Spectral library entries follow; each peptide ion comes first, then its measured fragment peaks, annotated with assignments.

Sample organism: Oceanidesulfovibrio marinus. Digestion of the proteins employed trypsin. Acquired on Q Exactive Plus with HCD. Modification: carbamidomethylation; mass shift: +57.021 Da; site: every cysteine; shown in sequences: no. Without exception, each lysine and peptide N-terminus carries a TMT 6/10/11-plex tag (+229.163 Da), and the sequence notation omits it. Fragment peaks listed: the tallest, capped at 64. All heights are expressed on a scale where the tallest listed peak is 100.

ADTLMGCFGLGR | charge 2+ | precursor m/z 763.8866
416.23: 100 [b(2)]
735.42: 99
616.35: 93
230.17: 81 [intact tag]
1111.54: 59 [y(10)]
175.12: 56 [y(1)]
1370.64: 40
1369.64: 38
226.12: 37
301.21: 36 [b(1)]
1368.64: 36
630.37: 33 [b(4)]
120.08: 32 [imm. F]
689.33: 29
761.41: 28 [b(5)]
754.88: 27 [prec-H2O^2+]
273.21: 26 [a(1)]
803.41: 24
517.28: 23 [b(3)]
1226.56: 23 [y(11)]
802.41: 22
978.46: 22 [b(7)]
376.28: 21
766.37: 21 [y(7)]
897.40: 20 [y(8)]
741.87: 18
1182.55: 18 [b(9)]
158.09: 17 [y(1)-NH3]
345.20: 17
215.11: 17 [y(2)-NH3]
559.33: 15
1010.49: 15 [y(9)]
1297.60: 15
115.09: 13
818.43: 13 [b(6)]
1030.57: 12
447.31: 12
718.38: 11
190.98: 11
458.28: 11
136.08: 10
190.97: 10
801.45: 10
232.14: 10 [y(2)]
692.38: 10
104.05: 9 [imm. M]
887.45: 9
112.09: 9 [imm. R-NH3]
487.27: 9
385.22: 9 [y(4)-NH3]
1352.64: 9 [b(11)]
1125.53: 9 [b(8)]
1295.63: 9 [b(10)]
549.32: 8 [y(5)]
402.24: 8 [y(4)]
339.20: 8
757.46: 8
591.78: 7
1129.64: 7
473.33: 7
677.37: 7
1029.57: 7
1067.05: 7
176.16: 7
Estimated probability: 99%